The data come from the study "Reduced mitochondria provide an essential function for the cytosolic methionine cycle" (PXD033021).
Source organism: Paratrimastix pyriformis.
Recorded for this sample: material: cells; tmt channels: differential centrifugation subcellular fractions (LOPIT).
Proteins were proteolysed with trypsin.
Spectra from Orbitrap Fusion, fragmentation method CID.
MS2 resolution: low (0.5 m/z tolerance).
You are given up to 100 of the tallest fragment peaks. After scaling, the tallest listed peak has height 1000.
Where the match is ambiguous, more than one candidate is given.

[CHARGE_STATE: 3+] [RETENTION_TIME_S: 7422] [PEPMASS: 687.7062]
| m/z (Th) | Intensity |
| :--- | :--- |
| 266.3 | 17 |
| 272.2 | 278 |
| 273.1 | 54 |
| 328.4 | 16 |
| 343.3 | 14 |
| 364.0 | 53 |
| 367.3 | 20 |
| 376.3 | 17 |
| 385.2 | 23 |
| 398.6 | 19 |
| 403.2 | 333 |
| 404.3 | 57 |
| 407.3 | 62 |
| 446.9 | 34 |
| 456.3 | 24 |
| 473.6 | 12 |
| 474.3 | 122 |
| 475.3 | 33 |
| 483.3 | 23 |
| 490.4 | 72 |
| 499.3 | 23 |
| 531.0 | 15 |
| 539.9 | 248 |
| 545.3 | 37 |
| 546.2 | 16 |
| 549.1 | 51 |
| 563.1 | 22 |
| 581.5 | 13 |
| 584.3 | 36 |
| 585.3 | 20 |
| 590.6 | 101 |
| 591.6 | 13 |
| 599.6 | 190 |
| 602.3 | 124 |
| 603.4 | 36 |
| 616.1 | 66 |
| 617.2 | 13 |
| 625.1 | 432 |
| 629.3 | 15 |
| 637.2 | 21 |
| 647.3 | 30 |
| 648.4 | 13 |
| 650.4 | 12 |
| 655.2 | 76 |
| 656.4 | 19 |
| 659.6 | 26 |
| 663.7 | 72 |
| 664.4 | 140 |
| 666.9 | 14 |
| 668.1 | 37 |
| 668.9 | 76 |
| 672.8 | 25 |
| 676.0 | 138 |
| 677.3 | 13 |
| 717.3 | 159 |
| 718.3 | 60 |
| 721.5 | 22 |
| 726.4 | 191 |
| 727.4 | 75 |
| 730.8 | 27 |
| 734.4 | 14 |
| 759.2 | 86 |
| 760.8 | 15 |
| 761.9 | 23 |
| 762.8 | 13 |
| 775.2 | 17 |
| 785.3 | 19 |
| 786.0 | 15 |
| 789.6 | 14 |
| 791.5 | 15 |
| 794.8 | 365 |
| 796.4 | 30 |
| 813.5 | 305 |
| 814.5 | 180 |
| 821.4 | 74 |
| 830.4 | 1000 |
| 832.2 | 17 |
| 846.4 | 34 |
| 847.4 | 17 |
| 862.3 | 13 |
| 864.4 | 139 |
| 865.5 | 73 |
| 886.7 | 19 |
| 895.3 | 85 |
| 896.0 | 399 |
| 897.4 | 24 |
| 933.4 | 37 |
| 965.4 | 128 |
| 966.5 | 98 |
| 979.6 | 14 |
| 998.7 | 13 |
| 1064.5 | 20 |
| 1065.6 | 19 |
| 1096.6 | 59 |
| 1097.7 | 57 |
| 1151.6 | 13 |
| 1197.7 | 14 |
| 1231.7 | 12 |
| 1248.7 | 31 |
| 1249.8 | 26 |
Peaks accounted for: 272.2 = y2, 403.2 = y3, 474.3 = y4, 545.3 = y5, 602.3 = y6, 717.3 = y7, 864.4 = y8, 965.4 = y9, 483.3 = y9²⁺, 1064.5 = y10, 1248.7 = y12, 625.1 = y12²⁺, 456.3 = b2, 726.4 = b5, 813.5 = b6, 1096.6 = b9, 1197.7 = b10, 599.6 = b10²⁺, 672.8 = b11²⁺, 759.2 = b13²⁺, 794.8 = b14²⁺, 830.4 = b15²⁺, 895.3 = b16²⁺, 385.2 = y3-H2O, 846.4 = y8-H2O, 796.4 = b6-NH3, 539.9 = b9-H2O²⁺, 590.6 = b10-H2O²⁺, 404.3 = y3 iso1, 475.3 = y4 iso1, 546.2 = y5 iso1, 603.4 = y6 iso1, 718.3 = y7 iso1, 727.4 = b5 iso1, 814.5 = b6 iso1, 847.4 = y8-H2O iso1, 865.5 = y8 iso1, 966.5 = y9 iso1, 1249.8 = y12 iso1
Putative IDs:
#1 (+229.16)-LLQAASPSVTFDGAAMPR	99%
PTMs: a TMT 6/10/11-plex tag on the N-terminus
Molecular formula: C88[13C]4H150N23[15N]O27S
Calculated mass: 2060.0928 Da
Precursor mass error: +1.9 ppm
Explained intensity: 70%
Source protein: DNA polymerase phi (PAPYR_5822, A0ABQ8UJM9)
Residues: 412-429
Organism: Paratrimastix pyriformis
Precursor neutral mass: 2060.097 Da
Residues whose order the peaks leave open: L1-L2, Q3-A5, P7-S8, P17-R18